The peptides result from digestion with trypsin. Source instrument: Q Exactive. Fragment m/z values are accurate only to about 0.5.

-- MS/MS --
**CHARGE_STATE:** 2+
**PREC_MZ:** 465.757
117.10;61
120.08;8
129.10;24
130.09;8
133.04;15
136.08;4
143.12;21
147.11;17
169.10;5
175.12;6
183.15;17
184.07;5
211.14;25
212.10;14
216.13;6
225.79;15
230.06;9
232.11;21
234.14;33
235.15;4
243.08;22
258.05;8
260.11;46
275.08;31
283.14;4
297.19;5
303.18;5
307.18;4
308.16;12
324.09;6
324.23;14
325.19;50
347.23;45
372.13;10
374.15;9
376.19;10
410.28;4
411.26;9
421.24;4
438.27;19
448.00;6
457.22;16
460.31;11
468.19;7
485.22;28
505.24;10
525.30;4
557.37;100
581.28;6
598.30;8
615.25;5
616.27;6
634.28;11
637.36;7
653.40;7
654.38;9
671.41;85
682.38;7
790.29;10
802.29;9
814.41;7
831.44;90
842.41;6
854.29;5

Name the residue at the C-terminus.
K = lysine.

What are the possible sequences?
KMNPEALK (prob. 98%)

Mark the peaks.
129.10 y1-H2O, 147.11 y1, 232.11 a2, 243.08 b2-NH3, 260.11 b2 or y2, 374.15 b3, 460.31 y4, 557.37 y5, 654.38 y6-NH3 or b6-NH3, 671.41 y6, 802.29 y7

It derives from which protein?
Tumor necrosis factor receptor superfamily member 17 (Tnfrsf17, O88472), residues 74 to 81.